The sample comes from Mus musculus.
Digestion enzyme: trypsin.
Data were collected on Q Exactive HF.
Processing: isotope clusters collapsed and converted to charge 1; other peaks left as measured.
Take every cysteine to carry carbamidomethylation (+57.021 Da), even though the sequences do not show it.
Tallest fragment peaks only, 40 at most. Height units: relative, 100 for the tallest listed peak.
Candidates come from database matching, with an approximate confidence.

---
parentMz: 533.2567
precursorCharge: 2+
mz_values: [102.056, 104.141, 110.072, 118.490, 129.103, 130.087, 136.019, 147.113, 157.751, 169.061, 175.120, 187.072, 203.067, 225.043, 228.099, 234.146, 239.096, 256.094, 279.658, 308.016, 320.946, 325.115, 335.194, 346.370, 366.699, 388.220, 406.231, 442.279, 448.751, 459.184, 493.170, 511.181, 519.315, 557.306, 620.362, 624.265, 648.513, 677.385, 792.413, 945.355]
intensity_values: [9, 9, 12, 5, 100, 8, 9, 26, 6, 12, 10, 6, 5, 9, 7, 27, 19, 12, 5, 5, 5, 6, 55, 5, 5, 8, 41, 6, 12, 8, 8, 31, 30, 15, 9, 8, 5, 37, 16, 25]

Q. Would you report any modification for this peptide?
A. No modifications to list.

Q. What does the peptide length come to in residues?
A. Its length is 11 residues.

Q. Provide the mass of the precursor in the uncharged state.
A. By the relation M = (m/z − 1.00728) × 2, M is 1064.499 Da.

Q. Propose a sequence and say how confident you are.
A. EGSDGTLATSK [very high, 99%]

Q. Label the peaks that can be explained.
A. 147.113 is y1; 234.146 is y2; 335.194 is y3; 406.231 is y4; 519.315 is y5; 620.362 is y6; 677.385 is y7; 792.413 is y8; 187.072 is b2; 129.103 is y1-H2O; 130.087 is y1-NH3; 388.220 is y4-H2O; 169.061 is b2-H2O; 256.094 is b3-H2O; 102.056 is a1; 203.067 is int SD